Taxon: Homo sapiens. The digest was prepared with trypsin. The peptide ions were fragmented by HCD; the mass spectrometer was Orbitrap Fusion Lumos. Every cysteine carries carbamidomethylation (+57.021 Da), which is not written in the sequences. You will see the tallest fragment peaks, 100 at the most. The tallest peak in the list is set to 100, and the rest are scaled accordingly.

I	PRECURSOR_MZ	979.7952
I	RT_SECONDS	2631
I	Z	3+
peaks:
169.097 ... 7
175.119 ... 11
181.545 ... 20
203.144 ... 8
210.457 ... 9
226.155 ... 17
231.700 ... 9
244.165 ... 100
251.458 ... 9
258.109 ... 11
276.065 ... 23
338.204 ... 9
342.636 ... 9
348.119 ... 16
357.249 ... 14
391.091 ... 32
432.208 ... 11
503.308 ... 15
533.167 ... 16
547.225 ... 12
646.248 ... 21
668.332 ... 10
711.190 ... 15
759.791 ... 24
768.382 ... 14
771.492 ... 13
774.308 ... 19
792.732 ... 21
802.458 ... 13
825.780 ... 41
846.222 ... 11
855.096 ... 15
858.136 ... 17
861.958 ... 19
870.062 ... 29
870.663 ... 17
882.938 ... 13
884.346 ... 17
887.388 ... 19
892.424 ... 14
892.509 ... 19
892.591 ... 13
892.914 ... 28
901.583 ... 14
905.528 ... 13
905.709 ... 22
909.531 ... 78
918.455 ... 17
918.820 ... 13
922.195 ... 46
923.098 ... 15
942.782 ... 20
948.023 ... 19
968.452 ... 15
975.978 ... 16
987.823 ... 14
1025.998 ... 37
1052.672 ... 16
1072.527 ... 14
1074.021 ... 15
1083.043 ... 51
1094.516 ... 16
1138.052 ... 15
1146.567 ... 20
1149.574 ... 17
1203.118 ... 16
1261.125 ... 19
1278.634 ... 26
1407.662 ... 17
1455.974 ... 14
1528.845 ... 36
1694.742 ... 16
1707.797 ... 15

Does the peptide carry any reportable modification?
No, none.

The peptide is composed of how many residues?
Number of residues: 26.

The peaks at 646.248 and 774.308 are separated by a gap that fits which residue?
The spacing comes out at 128.060. That corresponds to glutamine (Q), residue mass 128.059.

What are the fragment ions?
m/z 226.155: y2-H2O
m/z 244.165: y2
m/z 258.109: b3
m/z 357.249: y3
m/z 391.091: internal DCD
m/z 533.167: b5
m/z 646.248: b6
m/z 768.382: y13++
m/z 774.308: b7
m/z 882.938: y15++
m/z 887.388: b8
m/z 918.455: y16++
m/z 1025.998: y18++
m/z 1074.021: y19-NH3++
m/z 1138.052: y20-NH3++
m/z 1146.567: y20++
m/z 1149.574: y10
m/z 1203.118: y21++
m/z 1278.634: y11
m/z 1407.662: y12

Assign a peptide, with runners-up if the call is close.
  AADCDLQITNAQTKEEYTDDNALIPK - 0.99

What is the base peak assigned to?
m/z 244.165, ion y2, the last 2 residues (PK), charge 1+.

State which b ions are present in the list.
b3, b5, b6, b7 and b8.

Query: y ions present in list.
y2, y3, y10, y11, y12, y13, y15, y16, y18, y20 and y21.